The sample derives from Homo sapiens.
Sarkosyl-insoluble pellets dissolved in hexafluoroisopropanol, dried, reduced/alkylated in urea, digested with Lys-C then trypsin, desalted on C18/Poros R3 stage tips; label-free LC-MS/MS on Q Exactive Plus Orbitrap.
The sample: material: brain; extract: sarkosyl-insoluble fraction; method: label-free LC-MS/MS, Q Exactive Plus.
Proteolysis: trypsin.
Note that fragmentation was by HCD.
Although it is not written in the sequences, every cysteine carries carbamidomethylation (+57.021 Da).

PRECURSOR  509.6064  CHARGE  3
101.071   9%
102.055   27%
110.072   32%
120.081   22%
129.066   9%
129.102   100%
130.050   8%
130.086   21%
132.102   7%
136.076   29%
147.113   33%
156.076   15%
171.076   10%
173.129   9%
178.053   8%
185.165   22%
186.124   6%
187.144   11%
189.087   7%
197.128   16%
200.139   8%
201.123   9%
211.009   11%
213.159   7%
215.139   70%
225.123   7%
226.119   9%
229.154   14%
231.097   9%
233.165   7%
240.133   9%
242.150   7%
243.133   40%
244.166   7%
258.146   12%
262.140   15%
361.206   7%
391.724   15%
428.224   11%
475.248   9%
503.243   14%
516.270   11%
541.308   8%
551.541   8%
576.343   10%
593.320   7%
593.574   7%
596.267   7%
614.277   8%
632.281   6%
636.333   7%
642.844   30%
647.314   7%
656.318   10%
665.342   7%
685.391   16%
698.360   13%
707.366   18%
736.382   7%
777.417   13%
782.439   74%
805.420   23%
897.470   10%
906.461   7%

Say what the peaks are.
147.113: y1+; 262.140: y2+; 361.206: y3+; 475.248: y4+; 685.391: y6+; 782.439: y7+; 391.724: y7++; 897.470: y8+; 642.844: y12++; 707.366: y13++; 243.133: b2+; 129.102: y1-H2O+; 130.086: y1-NH3+; 698.360: y13-H2O++; 225.123: b2-H2O+; 215.139: a2+; 636.333: internal-PPLNVD; 102.055: Imm-E

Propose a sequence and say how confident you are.
IETSAKDPPLNVDK
Confidence: 99%

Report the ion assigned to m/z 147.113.
Identity of m/z 147.113: y1+ - the last residue (K), charge 1+.